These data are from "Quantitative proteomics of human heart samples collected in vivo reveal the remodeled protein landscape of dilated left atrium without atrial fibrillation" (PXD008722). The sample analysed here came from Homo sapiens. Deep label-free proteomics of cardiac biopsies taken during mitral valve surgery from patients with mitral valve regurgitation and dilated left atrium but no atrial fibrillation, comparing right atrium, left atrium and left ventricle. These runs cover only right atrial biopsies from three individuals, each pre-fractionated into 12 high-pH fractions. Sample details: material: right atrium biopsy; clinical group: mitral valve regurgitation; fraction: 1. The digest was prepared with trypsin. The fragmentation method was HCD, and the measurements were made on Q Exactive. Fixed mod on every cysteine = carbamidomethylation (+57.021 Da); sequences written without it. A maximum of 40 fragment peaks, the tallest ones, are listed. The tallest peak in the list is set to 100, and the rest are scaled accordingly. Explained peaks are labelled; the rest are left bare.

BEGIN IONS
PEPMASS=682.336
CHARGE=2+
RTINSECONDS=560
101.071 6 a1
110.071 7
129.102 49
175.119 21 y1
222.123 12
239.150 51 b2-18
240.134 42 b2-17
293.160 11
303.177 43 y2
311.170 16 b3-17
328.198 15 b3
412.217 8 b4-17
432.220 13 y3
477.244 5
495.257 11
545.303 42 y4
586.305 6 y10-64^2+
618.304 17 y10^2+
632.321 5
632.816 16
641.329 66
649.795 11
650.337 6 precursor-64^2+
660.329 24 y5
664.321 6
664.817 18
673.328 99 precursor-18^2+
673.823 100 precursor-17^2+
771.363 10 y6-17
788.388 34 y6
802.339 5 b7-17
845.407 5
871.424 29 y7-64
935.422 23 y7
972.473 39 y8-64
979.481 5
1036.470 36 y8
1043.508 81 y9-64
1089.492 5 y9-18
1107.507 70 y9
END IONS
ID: QKATM(ox)QDLEQR
Confidence: 0.99
Chemical formula: C54H94N18O21S; Calculated mass: 1362.6562 Da; Matched intensity: 79%; Protein match: Dystrophin (DMD, P11532); Protein's organism: Homo sapiens; Order not shown by the fragments: none